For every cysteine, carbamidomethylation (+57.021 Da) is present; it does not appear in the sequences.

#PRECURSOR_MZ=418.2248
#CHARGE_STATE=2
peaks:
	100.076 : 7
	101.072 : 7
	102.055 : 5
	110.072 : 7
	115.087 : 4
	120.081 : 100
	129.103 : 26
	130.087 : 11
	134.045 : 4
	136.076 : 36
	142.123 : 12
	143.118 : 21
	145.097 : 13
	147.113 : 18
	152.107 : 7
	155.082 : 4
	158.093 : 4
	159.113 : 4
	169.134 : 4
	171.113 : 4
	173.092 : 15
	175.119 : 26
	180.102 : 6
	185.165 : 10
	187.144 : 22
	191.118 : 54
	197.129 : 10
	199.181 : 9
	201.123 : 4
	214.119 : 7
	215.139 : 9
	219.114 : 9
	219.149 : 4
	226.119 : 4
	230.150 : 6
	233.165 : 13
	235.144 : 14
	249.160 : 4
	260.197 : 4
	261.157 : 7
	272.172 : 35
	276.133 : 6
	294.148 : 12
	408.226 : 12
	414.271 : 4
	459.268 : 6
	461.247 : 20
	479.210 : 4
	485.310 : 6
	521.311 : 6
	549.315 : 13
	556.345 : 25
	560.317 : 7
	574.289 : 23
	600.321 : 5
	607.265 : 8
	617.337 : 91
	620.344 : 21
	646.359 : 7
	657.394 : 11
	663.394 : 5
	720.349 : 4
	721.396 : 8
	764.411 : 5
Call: AFGVNTAR (firm, 99%)
Intensity explained: 37%; Bond coverage: 5 of 7; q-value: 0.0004; Protein's organism: Trypanosoma brucei; Residues the ladder does not order: N5-A7
Peak annotations: {"120.081": "F immonium", "617.337": "y6", "191.118": "a2", "175.119": "y1", "461.247": "y4", "219.114": "b2", "560.317": "y5", "276.133": "b3", "764.411": "y7", "158.093": "y1-17"}

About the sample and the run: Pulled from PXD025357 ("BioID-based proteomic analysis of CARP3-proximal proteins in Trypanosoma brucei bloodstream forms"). The sample comes from Trypanosoma brucei. Recorded for this sample: material: cells; time: bloodstream form. Digested with trypsin. These spectra were measured on Q Exactive. Processing: isotope clusters collapsed and converted to charge 1; other peaks left as measured.